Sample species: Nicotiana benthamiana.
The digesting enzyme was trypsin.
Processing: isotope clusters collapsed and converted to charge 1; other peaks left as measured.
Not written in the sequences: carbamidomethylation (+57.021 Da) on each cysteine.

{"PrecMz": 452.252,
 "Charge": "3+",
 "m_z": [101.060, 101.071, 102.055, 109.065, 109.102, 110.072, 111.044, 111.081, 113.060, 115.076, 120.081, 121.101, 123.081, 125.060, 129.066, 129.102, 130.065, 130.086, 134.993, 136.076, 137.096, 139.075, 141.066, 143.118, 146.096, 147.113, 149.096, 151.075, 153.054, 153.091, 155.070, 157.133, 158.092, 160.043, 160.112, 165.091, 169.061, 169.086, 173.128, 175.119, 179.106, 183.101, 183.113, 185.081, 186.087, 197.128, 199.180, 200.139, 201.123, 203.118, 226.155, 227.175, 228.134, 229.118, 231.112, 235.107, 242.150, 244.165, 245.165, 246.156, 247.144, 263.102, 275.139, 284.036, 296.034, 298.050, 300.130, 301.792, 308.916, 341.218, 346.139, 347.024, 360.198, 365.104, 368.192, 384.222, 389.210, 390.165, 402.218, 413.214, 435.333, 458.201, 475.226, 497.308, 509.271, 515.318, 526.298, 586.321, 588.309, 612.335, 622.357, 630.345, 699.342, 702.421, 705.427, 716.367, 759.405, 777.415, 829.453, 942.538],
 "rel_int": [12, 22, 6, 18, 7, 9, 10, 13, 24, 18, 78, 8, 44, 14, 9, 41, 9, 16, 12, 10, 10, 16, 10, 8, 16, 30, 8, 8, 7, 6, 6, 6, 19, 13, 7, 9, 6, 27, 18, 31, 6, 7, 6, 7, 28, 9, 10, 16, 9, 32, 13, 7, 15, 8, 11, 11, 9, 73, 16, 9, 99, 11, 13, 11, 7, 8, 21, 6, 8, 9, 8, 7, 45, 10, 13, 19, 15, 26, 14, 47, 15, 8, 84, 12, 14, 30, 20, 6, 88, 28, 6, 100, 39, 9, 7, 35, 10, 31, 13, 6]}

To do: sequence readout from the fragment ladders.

The precursor appears at m/z 452.252 with charge 3+; its neutral mass is 1353.734 Da.

y ladder as read from the C-terminus, with water plus a proton (19.018) as the base:
y1 175.119: +156.101 = R
y2 246.156: +71.037 = A
y3 360.198: +114.042 = N
y4 475.226: +115.028 = D
y5 588.309: +113.083 = L/I
y6 716.367: +128.058 = Q
y7 829.453: +113.086 = L/I
y8 942.538: +113.085 = L/I
From the final y ion to the full peptide (MH+): 412.20 = a gap, left open

b ladder as read from the N-terminus, with a proton (1.007) as the base:
b2 186.087: +185.080 = a gap, perhaps A + N, or G + Q
b3 300.130: +114.043 = N
b4 413.214: +113.084 = L/I
b5 526.298: +113.084 = L/I

Partial sequence: (185.080 Da)NLLLQLDNAR. I and L are not distinguished.

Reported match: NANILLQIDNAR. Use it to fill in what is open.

185.080 = NA (calculated 185.080)
Calculated mass 1353.736 Da; observed 1353.734 Da.

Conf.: 0.99
Ion assignments: 175.119 -> y1 +R; 246.156 -> y2 +A; 360.198 -> y3 +N; 475.226 -> y4 +D; 588.309 -> y5 +I; 716.367 -> y6 +Q; 829.453 -> y7 +L; 942.538 -> y8 +L; 186.087 -> b2 +NA; 300.130 -> b3 +N; 413.214 -> b4 +I; 526.298 -> b5 +L; 458.201 -> y4-17; 699.342 -> y6-17; 612.335 -> y11-17(2+); 169.061 -> b2-17; 509.271 -> b5-17; 622.357 -> b6-17; 158.092 -> a2; 341.218 -> int(NIL); 101.071 -> imm. Q